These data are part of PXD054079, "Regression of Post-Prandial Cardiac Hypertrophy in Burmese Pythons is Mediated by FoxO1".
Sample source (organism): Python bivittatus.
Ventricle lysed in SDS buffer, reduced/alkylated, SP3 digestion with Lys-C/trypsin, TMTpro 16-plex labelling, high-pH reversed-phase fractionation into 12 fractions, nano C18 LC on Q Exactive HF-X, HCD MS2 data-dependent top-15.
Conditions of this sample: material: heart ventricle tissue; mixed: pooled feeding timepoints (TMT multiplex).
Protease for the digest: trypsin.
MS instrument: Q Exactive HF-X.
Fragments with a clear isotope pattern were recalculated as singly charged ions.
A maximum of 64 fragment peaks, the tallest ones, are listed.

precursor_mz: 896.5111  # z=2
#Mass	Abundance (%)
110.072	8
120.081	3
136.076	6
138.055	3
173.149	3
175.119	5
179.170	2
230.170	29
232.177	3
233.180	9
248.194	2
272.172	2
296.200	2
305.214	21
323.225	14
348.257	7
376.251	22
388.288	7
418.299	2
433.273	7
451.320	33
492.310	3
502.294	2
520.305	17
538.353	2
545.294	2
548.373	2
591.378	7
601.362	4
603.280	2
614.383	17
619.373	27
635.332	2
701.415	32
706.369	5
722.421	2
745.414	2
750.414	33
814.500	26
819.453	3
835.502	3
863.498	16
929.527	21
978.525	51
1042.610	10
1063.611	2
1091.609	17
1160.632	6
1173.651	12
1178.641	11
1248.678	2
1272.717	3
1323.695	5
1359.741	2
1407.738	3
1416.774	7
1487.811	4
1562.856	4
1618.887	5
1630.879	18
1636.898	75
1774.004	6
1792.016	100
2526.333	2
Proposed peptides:
1. (tmtpro)-AGSVMIDISYK(tmtpro) [99%]
Modifications: a TMTpro tag on the N-terminus and a TMTpro tag on K11
Chemical formula: C68[13C]14H136N14[15N]4O23S
Taxon: Python bivittatus
Neutral mass: 1791.008 Da
Assigned peaks:
immonium Y	136.076
intact tag	305.214
a1	348.257
b1	376.251
b2	433.273
y1	451.320
a3	492.310
b3-H2O	502.294
b3	520.305
a4	591.378
b4-H2O	601.362
y2	614.383
b4	619.373
y3	701.415
a5	722.421
b5	750.414
y4	814.500
a6	835.502
b6	863.498
y5	929.527
b7	978.525
y6	1042.610
a8	1063.611
b8	1091.609
b9-H2O	1160.632
y7	1173.651
b9	1178.641
y8	1272.717
b10-H2O	1323.695
y9	1359.741
y10	1416.774
p	1792.016